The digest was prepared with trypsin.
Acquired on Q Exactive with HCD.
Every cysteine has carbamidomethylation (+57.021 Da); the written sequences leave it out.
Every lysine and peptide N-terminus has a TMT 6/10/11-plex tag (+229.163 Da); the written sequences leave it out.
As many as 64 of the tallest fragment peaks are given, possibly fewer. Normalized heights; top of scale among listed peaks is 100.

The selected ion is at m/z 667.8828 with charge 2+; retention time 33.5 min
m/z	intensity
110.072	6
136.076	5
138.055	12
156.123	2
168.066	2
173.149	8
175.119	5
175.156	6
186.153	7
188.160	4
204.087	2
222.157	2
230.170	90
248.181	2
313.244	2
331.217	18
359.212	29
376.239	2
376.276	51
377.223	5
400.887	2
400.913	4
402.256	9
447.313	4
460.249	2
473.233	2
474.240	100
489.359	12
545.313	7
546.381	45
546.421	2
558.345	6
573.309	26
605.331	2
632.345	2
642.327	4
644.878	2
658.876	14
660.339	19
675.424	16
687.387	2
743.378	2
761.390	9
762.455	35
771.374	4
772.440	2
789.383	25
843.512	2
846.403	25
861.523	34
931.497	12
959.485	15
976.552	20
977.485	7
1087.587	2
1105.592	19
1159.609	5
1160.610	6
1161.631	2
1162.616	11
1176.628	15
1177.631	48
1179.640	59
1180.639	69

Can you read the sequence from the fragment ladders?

In neutral form, the 2+ precursor at m/z 667.8828 has a mass of 1333.751 Da.

The y series goes from the C-terminus, and its starting value is water plus a proton (19.018):
y1 376.276: +357.258 = K(+229.16)
y2 489.359: +113.083 = L/I
y3 546.381: +57.022 = G
y4 675.424: +129.043 = E
y5 762.455: +87.031 = S
y6 861.523: +99.068 = V
y7 976.552: +115.029 = D
What remains between the final y ion and the whole peptide (MH+)? 358.21 = E with the terminal +229.16

Beginning at a proton (1.007), read the b ions from the N-terminus:
b1 359.212: +358.205 = E with the terminal +229.16
b2 474.240: +115.028 = D
b3 573.309: +99.069 = V
b4 660.339: +87.030 = S
b5 789.383: +129.044 = E
b6 846.403: +57.020 = G
b7 959.485: +113.082 = L/I
Going from the last b ion to the whole peptide (MH+ minus water): 357.26 = K(+229.16)

The match is EDVSEGLK (calculated mass 1333.749 Da). Note that the steps do not separate L from I.

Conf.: secure
Peak identities: 230.170 is intact tag | 331.217 is a1 | 359.212 is b1 | 376.276 is y1 | 474.240 is b2 | 489.359 is y2 | 545.313 is a3 | 546.381 is y3 | 573.309 is b3 | 632.345 is a4 | 642.327 is b4-H2O | 658.876 is prec-H2O++ | 660.339 is b4 | 675.424 is y4 | 761.390 is a5 | 762.455 is y5 | 771.374 is b5-H2O | 789.383 is b5 | 843.512 is y6-H2O | 846.403 is b6 | 861.523 is y6 | 931.497 is a7 | 959.485 is b7 | 976.552 is y7